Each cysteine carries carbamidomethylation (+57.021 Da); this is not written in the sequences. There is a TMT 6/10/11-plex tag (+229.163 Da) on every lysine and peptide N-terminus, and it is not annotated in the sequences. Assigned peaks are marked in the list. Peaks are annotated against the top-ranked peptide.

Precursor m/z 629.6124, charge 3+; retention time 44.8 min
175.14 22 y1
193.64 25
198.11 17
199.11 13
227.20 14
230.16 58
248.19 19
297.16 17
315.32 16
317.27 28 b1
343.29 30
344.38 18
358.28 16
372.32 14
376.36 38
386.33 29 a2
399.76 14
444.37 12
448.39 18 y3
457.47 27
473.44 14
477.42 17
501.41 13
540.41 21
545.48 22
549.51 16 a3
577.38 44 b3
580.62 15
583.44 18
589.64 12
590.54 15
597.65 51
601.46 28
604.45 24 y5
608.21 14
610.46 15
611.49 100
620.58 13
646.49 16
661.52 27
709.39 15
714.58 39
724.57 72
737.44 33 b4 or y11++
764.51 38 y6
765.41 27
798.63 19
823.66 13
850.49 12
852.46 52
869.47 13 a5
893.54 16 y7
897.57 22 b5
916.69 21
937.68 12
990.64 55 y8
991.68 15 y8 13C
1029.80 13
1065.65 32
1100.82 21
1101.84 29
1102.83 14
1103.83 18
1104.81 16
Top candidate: SPYCCPECGVLCR [99%]
Modified residues: only the fixed ones | Molecular formula: C74[13C]4H124N21[15N]O24S4 | Calculated monoisotopic mass: 1885.8146 Da | Mass error: +0.4 ppm | Cleavages seen: 8 of 12 | Source protein: Zinc finger protein 592 (ZNF592, Q92610) | Measured neutral mass: 1885.815 Da | Order taken from the database: P2-Y3, G9-V10, L11-C12

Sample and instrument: The material is from Homo sapiens. For digestion, trypsin was used. Note that the data were acquired on Orbitrap Fusion with HCD fragmentation. Low-resolution MS/MS; allow 0.5 m/z on fragment masses.